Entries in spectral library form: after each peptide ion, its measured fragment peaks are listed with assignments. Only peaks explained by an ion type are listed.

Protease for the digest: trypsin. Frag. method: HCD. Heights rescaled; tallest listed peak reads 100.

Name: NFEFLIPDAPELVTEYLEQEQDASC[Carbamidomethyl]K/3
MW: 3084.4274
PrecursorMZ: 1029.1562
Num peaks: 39
213.087 21 int. PD
227.103 41 int. PE
234.123 30 a2
245.093 20 b2-NH3
261.159 23 int. FL
262.119 86 b2
277.118 25 int. FE
284.123 34 int. PDA
307.144 37 y2
340.186 38 int. PEL
390.202 16 int. EFL
391.160 96 b3
394.175 70 y3
424.187 17 int. FEF
439.256 36 int. LIPD
465.215 52 y4
521.205 21 b4-NH3
538.229 92 b4
540.306 15 int. PELVT
580.237 47 y5
623.306 73 int. PDAPEL
633.312 18 b5-H2O
634.290 29 b5-NH3
651.314 100 b5
708.292 38 y6
736.399 17 a6
747.374 18 b6-NH3
764.401 30 b6
837.334 48 y7
948.370 27 y8-NH3
965.406 43 y8
1076.439 19 y9-H2O
1094.442 83 y9
1161.510 15 y20 2+
1207.510 52 y10
1370.585 50 y11
1499.629 28 y12
1600.682 64 y13
1699.738 28 y14
How sure: very strong

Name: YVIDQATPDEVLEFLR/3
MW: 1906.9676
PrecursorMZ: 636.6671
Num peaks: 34
136.076 100 imm Y
158.093 9 y1-NH3
175.119 41 y1
185.092 12 int. PD-CO
201.124 17 int. ID-CO
213.087 44 int. PD
215.139 11 int. LE-CO
229.119 15 int. ID
233.165 9 int. FL-CO
235.145 50 a2
243.133 12 int. LE
244.092 12 int. DQ
245.077 9 int. DE
261.158 20 int. FL
263.139 34 b2
271.177 8 y2-NH3
288.204 11 y2
342.131 32 int. PDE
357.178 16 int. IDQ
435.273 42 y3
491.252 9 b4
559.302 9 y9 2+
559.802 12 y9 2+ 13C
564.315 62 y4
619.309 10 b5
677.400 87 y5
690.344 10 b6
773.390 8 b7-H2O
776.466 30 y6
791.396 14 b7
905.514 25 y7
1003.497 8 y8-NH3
1020.533 28 y8
1117.599 48 y9
How sure: very strong